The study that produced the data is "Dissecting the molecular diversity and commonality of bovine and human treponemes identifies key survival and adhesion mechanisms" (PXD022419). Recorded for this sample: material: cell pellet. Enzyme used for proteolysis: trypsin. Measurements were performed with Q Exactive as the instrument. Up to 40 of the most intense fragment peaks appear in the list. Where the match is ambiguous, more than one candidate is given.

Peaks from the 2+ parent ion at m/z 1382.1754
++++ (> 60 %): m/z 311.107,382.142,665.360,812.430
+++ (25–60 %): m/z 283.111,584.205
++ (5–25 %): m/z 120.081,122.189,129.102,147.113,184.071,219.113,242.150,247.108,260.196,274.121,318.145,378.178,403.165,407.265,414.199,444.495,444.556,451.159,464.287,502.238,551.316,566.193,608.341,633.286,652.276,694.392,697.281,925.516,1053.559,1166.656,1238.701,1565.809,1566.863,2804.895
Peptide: M[Oxidation]YASDIC[Carbamidomethyl]LEVVNDALQIFGGSGFLK, very high, 99%
Modified residues: oxidation on M1 and carbamidomethylation on C7
Molecular formula: C123H191N29O39S2
Monoisotopic mass: 2762.3295 Da
Mass error: +2.4 ppm
Protein: Cyclohex-1-ene-1-carbonyl-CoA dehydrogenase (FUT82_13575, A0A0B7GZ80)
Residues: 321-345
Neutral mass: 2762.336 Da
Order taken from the database: M1-Y2, S4-D5, C7-V10, V11-A14
Peak assignments:
  120.081 Imm-F
  129.102 y1-H2O
  147.113 y1
  242.150 internal-LQ
  247.108 b2-CH4SO
  260.196 y2
  274.121 internal-IC[Carbamidomethyl]
  283.111 a2
  311.107 b2
  318.145 b3-CH4SO
  382.142 b3
  403.165 internal-C[Carbamidomethyl]LE
  407.265 y3
  414.199 internal-NDAL
  451.159 b4-H2O
  464.287 y4
  551.316 y5
  566.193 b5-H2O
  584.205 b5
  608.341 y6
  633.286 b6-CH4SO
  665.360 y7
  697.281 b6
  812.430 y8
  925.516 y9
  1053.559 y10
  1166.656 y11
  1565.809 y15